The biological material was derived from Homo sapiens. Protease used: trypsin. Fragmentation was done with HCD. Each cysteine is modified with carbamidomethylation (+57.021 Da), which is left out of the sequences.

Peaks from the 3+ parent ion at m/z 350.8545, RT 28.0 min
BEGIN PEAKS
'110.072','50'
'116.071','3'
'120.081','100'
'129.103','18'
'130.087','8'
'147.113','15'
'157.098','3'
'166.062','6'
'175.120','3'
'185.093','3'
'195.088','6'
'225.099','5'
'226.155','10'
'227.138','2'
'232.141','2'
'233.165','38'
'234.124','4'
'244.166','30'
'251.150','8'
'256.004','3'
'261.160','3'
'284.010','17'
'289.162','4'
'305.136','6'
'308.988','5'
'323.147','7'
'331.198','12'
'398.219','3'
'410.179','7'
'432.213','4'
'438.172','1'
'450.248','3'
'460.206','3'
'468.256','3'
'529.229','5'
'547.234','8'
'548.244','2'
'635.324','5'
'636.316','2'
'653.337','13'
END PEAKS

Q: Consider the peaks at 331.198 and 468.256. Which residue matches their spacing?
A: They sit 137.058 apart, and that matches histidine (H) (residue mass 137.059).

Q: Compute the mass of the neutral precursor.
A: 1049.542 Da. Working: subtract the proton mass 1.00728 from the m/z, then multiply by 3.

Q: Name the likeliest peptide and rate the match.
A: FIHGQHSPK
Match confidence: confident, 99%

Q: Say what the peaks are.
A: 110.07 immonium H, 120.08 immonium F, 129.10 y1-H2O, 130.09 y1-NH3, 147.11 y1, 157.10 y3-H2O++, 185.09 internal SP, 195.09 internal HG, 225.10 internal HS, 226.16 y2-H2O, 227.14 y2-NH3, 233.17 a2, 244.17 y2, 251.15 internal IH, 261.16 b2, 323.15 internal HGQ, 331.20 y3, 398.22 b3, 410.18 internal GQHS, 450.25 y4-H2O, 460.21 internal HGQH, 468.26 y4, 635.32 y6-H2O, 636.32 y6-NH3, 653.34 y6

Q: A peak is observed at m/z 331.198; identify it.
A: m/z 331.198 corresponds to y3, i.e. the last 3 residues (SPK), charge 1+.

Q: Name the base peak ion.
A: m/z 120.081 is due to immonium F, that is, the immonium ion of phenylalanine.

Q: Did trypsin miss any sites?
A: There are none.